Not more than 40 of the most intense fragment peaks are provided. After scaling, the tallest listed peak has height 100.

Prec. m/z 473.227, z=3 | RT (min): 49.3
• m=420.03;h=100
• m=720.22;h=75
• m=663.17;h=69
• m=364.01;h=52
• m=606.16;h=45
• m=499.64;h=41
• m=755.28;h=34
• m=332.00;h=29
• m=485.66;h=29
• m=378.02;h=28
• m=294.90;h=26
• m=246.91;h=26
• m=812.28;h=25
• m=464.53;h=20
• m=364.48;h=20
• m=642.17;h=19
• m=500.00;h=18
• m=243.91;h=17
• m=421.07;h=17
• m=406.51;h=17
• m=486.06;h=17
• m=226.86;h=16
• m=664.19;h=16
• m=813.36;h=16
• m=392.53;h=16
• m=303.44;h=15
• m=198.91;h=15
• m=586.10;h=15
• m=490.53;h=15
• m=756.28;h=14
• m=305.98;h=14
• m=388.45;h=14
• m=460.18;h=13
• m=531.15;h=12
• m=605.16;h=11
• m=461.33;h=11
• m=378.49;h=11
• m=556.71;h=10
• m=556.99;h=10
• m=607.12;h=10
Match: FVHEELGWNMR
Confidence: very high
Formula: C64H92N18O17S
Calculated monoisotopic mass: 1416.6609 Da
Explained intensity: 55%
Cleavages seen: 6 of 10
Stretches of unproven order: F1-V2, H3-E5, M10-R11
Fragment matches: {"305.98": "y2", "420.03": "y3", "606.16": "y4", "663.17": "y5", "332.00": "y5++", "388.45": "y6++", "586.10": "y9++", "642.17": "b5", "755.28": "b6", "378.02": "b6++", "812.28": "b7", "406.51": "b7++", "499.64": "b8++", "556.71": "b9++", "421.07": "y3 M+1", "607.12": "y4 M+1", "664.19": "y5 M+1", "756.28": "b6 M+1", "813.36": "b7 M+1"}

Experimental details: Taxon: Rhizobium cf. leguminosarum. Conditions of this sample: material: whole cell lysate; treatment: sulfoquinovose. The protein sample was treated with trypsin for digestion. Spectra from LTQ Orbitrap Elite, fragmentation method CID. Fragment tolerance: 0.5 m/z.